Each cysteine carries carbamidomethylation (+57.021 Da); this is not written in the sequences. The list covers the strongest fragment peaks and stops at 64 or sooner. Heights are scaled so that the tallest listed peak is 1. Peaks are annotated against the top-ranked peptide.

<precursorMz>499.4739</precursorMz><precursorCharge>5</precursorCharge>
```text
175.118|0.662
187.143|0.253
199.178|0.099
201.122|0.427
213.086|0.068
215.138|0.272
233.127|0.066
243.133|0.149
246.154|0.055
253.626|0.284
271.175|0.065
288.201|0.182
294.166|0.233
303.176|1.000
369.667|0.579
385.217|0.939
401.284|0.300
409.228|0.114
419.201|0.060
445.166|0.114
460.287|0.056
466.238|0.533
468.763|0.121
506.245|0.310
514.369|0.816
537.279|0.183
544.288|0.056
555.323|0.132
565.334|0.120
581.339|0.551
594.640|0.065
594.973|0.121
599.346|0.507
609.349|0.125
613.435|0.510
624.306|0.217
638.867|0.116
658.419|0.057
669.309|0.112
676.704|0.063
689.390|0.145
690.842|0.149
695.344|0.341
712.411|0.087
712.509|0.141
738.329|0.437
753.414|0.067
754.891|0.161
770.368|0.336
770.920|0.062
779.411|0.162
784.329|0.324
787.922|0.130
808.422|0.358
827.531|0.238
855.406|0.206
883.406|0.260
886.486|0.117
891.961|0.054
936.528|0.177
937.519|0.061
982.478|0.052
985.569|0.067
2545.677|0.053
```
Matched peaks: y1 = 175.118 | y2 = 246.154 | y3 = 303.176 | y4 = 466.238 | y5 = 537.279 | y6 = 624.306 | y7 = 695.344 | y8 = 808.422 | y9 = 936.528 | y9(2+) = 468.763 | y12(2+) = 690.842 | y13(2+) = 754.891 | y16(3+) = 594.640 | b3 = 385.217 | b5 = 599.346 | b8 = 886.486 | b9 = 985.569 | b13(2+) = 779.411 | b18(3+) = 676.704 | b5-18 = 581.339 | IT-28 internal = 187.143 | LS internal = 201.122 | IT internal = 215.138 | CFH internal = 445.166 | y16(3+) 13C = 594.973
Suggested sequence: RIDITLSSVKCFHKLASAYGAR
Chance of being right: 99%
Modifications: only the fixed ones
Monoisotopic mass: 2492.3322 Da
Mass error: +0.4 ppm
Matched intensity: 51%
Backbone bonds with an ion: 15 of 21
From protein: Galectin-3-binding protein (LGALS3BP, Q08380)
Location: 216-237
Measured neutral mass: 2492.333 Da
Stretches of unproven order: R1-D3, I4-T5, C11-H13

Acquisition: Species: Homo sapiens. Recorded for this sample: material: urine; method: MStern blot, Q Exactive, 75 min gradient, DDA. Cleavage enzyme: trypsin. These are HCD spectra.